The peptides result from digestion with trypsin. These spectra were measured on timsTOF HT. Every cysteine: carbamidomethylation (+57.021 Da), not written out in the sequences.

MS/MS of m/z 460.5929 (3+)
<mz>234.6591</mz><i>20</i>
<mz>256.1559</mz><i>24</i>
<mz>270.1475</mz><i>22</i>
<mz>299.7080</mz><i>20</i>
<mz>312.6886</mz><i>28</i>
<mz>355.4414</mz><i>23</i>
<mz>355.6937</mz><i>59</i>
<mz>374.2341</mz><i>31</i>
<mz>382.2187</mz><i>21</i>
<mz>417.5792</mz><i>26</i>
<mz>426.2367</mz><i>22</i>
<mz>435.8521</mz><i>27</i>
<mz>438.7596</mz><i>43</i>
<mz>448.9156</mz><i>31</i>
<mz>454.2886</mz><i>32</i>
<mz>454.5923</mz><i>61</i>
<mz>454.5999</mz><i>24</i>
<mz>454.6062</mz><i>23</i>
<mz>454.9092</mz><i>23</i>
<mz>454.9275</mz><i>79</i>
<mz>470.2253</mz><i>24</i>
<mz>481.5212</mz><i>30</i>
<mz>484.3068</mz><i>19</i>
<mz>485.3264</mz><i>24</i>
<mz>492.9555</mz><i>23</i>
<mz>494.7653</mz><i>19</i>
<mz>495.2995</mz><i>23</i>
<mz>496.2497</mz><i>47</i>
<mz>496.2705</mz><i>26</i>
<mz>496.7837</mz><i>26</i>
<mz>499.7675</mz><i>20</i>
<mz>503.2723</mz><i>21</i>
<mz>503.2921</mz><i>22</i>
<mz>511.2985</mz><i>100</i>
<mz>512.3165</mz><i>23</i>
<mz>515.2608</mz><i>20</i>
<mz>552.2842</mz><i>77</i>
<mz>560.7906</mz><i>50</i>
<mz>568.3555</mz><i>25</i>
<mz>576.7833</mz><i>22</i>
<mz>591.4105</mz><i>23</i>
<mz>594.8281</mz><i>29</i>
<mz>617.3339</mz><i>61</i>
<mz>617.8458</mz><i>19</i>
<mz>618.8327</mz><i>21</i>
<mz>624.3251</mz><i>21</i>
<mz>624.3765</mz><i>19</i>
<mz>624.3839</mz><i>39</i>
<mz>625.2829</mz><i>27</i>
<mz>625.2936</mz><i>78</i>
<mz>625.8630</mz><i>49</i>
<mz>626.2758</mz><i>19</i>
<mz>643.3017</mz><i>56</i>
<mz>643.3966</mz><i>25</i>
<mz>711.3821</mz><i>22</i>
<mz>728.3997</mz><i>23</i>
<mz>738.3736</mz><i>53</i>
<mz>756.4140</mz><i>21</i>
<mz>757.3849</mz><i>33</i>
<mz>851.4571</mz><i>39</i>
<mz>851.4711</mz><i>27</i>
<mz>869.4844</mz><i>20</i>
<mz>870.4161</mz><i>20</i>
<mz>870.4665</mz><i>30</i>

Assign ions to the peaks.
374.23 y3 | 511.30 y4 | 256.16 y4^2 | 624.38 y5 | 568.36 y9^2 | 625.86 y10^2 | 417.58 y10^3 | 643.30 b5 | 869.48 b7 | 560.79 b9^2 | 617.33 b10^2 | 503.29 y8-NH3^2 | 496.25 b4-H2O | 625.29 b5-H2O | 626.28 b5-NH3 | 738.37 b6-H2O | 851.46 b7-H2O | 426.24 b7-H2O^2 | 494.77 b8-H2O^2 | 552.28 b9-NH3^2 | 454.59 prec-H2O^3 | 454.91 prec-NH3^3 | 512.32 int. LREI

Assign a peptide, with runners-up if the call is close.
#1 EDLREILHNIK, 0.99